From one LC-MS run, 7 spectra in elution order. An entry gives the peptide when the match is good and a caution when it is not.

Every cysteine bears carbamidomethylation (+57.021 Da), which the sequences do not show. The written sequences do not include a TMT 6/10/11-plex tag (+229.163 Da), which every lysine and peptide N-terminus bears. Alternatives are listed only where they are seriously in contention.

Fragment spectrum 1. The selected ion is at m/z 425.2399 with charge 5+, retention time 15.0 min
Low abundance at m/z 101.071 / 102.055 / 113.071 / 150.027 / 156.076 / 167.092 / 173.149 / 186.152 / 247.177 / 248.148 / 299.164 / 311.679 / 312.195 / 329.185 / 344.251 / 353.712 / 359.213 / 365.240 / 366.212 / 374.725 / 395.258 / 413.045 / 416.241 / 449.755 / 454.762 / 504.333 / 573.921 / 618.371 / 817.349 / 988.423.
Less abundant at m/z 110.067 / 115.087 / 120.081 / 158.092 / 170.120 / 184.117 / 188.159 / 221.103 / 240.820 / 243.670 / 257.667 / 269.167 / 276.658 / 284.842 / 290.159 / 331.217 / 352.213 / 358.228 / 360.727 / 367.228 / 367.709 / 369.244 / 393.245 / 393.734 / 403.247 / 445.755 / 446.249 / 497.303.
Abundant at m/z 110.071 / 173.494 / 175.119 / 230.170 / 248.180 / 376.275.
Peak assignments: none
Peptide matches: no peptide assigned

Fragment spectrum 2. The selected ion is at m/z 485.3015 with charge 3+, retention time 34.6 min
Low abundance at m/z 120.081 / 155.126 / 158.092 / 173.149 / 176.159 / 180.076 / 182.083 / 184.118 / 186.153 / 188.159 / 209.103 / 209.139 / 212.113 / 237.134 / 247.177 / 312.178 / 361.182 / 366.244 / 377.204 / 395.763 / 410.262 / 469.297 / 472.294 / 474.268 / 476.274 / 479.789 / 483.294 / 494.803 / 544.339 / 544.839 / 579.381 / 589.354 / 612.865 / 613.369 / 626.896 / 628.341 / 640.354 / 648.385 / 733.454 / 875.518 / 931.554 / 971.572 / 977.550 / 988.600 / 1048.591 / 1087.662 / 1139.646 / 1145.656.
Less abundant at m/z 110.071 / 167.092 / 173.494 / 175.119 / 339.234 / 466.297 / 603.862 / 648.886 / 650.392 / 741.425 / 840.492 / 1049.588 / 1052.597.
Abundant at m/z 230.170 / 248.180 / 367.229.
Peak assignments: none
Peptide matches: unidentified

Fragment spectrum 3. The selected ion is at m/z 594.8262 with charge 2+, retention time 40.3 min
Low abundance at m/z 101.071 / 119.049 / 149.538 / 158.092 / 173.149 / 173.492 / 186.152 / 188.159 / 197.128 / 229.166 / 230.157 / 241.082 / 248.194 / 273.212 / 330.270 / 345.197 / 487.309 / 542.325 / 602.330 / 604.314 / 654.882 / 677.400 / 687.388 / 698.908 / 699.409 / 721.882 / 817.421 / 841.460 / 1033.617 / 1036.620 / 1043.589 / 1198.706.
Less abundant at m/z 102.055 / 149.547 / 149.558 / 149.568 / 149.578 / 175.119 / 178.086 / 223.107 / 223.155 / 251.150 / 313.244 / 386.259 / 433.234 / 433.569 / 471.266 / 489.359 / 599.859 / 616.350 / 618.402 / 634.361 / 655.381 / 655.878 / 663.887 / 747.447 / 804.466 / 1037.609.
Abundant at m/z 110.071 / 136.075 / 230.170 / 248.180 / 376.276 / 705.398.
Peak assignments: none
Peptide matches: no reliable match

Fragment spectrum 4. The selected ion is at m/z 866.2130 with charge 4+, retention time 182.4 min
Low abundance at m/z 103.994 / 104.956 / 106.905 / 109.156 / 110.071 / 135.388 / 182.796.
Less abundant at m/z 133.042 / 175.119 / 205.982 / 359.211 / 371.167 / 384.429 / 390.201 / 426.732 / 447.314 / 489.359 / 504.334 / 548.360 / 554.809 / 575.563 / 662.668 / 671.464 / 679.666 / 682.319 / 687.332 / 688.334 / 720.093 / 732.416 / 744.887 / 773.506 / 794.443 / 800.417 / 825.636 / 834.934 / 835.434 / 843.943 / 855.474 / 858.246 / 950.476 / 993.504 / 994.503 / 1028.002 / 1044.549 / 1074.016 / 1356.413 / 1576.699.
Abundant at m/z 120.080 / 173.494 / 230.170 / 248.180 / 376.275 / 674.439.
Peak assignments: whole tag 230.170, y1 376.275, y4 674.439, y2 489.359, b13(2+) 843.943, y5 773.506, b16(3+) 662.668, b11(2+) 744.887, b13-NH3(2+) 835.434, b16(2+) 993.504, b13-H2O(2+) 834.934, imm(C(cam)) 133.042, imm(H) 110.071
Peptide matches:
1. IQHSITAQDHQPTPDSCIISMVVGQLK, 0.90
Mods: only the fixed ones
Formula: C144[13C]8H251N39[15N]2O46S2
Intensity explained: 31%
Bond coverage: 7 of 26
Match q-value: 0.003
Organism: Sus scrofa

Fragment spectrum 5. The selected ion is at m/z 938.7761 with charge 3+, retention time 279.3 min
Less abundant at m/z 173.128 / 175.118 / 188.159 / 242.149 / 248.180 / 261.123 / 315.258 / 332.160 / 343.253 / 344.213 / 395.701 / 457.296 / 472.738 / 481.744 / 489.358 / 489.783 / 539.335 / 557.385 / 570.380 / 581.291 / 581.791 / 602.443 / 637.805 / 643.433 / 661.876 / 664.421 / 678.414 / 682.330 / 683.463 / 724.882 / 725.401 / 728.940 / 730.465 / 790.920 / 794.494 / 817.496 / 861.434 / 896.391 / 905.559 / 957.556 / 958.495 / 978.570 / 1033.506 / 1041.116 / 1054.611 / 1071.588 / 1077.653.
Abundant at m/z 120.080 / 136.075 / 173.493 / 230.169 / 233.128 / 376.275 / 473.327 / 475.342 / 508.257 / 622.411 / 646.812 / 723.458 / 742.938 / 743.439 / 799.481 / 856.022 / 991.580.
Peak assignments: none
Peptide matches: not identified
Part of the spectrum fits: NIILEEGKEILVGDVGQTVDDPYATFVK (4+, m/z 938.28): y1 376.275, b2 457.296, y2 475.342, b3 570.380, y3 622.411, b4 683.463, y4 723.458, y5 794.494, y6 957.556, y7 1054.611

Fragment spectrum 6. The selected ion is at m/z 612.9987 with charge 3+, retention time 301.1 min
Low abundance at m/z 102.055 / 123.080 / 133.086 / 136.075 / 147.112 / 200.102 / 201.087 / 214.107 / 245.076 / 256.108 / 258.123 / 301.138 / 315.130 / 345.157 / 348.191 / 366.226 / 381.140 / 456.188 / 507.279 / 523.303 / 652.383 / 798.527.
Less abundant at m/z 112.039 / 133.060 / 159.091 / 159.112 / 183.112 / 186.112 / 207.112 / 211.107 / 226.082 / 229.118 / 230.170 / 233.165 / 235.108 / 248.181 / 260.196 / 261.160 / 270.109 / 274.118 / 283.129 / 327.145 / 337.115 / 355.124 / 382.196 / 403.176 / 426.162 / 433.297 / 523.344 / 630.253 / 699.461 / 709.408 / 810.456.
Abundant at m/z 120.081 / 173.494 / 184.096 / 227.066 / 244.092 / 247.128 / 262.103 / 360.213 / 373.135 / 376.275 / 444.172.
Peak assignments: none
Peptide matches: none found

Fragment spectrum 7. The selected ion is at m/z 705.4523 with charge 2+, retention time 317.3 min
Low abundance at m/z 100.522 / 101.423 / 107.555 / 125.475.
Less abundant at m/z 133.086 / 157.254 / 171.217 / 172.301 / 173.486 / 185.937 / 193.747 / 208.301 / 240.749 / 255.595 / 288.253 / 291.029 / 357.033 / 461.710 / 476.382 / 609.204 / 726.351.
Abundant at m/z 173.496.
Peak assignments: none
Peptide matches: unassigned

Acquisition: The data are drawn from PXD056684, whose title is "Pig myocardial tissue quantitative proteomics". In terms of species, the sample is from Sus scrofa domesticus. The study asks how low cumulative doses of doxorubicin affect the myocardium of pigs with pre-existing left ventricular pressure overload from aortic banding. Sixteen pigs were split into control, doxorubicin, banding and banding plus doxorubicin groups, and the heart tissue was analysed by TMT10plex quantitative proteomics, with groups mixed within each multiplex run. Conditions of this sample: strain: Large White; material: myocardial tissue. Digestion protease: trypsin. Acquisition details: instrument Orbitrap Fusion, fragmentation HCD.